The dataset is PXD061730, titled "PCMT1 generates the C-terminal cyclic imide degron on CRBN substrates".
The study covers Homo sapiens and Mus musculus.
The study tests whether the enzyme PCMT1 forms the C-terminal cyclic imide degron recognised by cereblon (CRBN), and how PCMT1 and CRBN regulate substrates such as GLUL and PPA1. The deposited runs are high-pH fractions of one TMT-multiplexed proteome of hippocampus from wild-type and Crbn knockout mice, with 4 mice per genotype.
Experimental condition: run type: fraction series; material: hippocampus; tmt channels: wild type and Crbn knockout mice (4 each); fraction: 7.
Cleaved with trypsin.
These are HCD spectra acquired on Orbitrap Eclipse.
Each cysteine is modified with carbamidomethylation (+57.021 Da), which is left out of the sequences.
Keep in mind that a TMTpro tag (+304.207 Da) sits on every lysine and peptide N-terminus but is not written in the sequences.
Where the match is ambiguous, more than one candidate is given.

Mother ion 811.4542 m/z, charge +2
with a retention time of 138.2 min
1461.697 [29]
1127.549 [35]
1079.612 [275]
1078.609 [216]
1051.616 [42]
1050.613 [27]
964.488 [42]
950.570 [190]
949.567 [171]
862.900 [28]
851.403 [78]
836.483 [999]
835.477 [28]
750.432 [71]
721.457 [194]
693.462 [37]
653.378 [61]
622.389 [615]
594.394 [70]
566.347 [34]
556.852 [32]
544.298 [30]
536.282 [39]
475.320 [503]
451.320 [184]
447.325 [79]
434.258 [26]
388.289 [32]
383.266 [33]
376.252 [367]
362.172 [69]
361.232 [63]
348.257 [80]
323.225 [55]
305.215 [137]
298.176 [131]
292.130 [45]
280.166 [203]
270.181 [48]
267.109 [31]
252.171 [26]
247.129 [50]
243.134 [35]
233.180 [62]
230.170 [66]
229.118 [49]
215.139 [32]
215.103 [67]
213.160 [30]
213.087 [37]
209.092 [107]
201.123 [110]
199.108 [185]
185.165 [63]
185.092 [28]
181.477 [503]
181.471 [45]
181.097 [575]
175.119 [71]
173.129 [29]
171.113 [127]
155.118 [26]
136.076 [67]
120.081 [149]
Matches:
- AVFVDLEPTVID [confident, 99%]
PTMs: only the fixed ones
Chemical formula: C69[13C]7H121N13[15N]2O23
Monoisotopic mass: 1620.8935 Da
Precursor error: +0.2 ppm
Matched intensity: 74%
Bond coverage: 8 of 11
Precursor neutral mass: 1620.894 Da
Stretches of unproven order: P8-V10, I11-D12
Peak identities: imm. F 120.081, internal PT-28 171.113, internal TV-28 173.129, internal PT-18 181.097, internal VI-28 185.165, internal PT 199.108, internal TV 201.123, internal VI 213.160, internal VD 215.103, internal LE-28 215.139, y2-18 229.118, internal LE 243.134, y2 247.129, internal PTV-18 280.166, internal PTV 298.176, cleaved tag 305.215, a1 348.257, internal FVD 362.172, b1 376.252, a2 447.325, b2 475.320, y5 544.298, a3 594.394, b3 622.389, a4 693.462, b4 721.457, b5 836.483, b6 949.567, b6 isotope 950.570, a7 1050.613, b7 1078.609, b7 isotope 1079.612